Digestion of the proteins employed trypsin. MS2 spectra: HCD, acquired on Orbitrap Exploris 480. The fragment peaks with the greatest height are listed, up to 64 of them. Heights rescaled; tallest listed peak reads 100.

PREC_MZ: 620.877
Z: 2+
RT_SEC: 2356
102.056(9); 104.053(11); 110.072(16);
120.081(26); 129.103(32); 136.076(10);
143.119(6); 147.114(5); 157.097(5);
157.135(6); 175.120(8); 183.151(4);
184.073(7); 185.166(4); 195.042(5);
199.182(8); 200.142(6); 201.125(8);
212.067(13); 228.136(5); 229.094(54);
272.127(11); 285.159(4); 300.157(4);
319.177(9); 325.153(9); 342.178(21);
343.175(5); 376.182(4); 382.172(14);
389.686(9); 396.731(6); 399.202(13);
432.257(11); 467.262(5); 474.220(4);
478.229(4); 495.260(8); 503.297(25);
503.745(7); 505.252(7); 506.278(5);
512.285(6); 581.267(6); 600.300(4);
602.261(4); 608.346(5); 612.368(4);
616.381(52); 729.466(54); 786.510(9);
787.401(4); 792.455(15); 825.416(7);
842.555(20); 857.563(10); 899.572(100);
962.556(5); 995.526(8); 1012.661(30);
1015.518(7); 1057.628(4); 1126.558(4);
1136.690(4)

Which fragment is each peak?
  175.120 y1
  200.142 int NL-28
  201.125 int LS
  212.067 b2-17
  228.136 int NL
  229.094 b2
  285.159 int NLG
  319.177 y3
  325.153 b3-17
  342.178 b3
  382.172 b4-17
  399.202 b4
  432.257 y4
  495.260 b5-17
  503.297 y5
  512.285 b5
  608.346 b6-17
  612.368 prec-17^2
  616.381 y6
  729.466 y7
  842.555 y8
  899.572 y9
  1012.661 y10

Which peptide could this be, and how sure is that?
NNLGLILALSGR
Reliability: very strong